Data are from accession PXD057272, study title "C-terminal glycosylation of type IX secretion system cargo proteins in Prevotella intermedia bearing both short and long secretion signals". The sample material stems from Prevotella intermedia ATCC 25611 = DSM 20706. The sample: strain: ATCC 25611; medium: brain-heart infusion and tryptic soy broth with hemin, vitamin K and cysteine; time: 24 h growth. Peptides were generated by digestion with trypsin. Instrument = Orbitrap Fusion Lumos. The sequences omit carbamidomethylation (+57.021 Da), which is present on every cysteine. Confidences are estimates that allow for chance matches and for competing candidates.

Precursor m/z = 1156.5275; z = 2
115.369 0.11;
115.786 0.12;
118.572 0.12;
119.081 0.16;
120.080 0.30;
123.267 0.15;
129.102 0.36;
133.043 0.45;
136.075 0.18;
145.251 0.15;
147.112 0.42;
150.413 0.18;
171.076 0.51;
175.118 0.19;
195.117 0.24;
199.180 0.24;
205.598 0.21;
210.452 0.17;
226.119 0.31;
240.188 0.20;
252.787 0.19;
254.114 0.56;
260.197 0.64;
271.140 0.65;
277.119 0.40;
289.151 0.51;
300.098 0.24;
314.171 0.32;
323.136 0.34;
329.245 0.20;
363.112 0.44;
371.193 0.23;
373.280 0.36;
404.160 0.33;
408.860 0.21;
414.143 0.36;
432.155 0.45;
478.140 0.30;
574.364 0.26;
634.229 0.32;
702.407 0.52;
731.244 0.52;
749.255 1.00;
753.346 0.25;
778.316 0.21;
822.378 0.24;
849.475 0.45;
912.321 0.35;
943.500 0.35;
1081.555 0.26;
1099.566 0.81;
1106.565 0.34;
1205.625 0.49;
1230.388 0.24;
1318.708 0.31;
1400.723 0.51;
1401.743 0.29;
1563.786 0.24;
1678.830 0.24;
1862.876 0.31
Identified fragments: 147.112 [y1], 260.197 [y2], 373.280 [y3], 702.407 [y6], 849.475 [y7], 1099.566 [y9], 1400.723 [y12], 1563.786 [y13], 1678.830 [y14], 634.229 [b5], 749.255 [b6], 912.321 [b7], 129.102 [y1-H2O], 1081.555 [y9-H2O], 731.244 [b6-H2O], 314.171 [AEI internal], 120.080 [Imm-F], 133.043 [Imm-C(cam)], 136.075 [Imm-Y]
Putative peptide: [Acetyl]-SGTCWDYSTLSYFEAEILK
Est. probability: 70%
Alternative assignments: none found
Precursor neutral mass: 2311.040 Da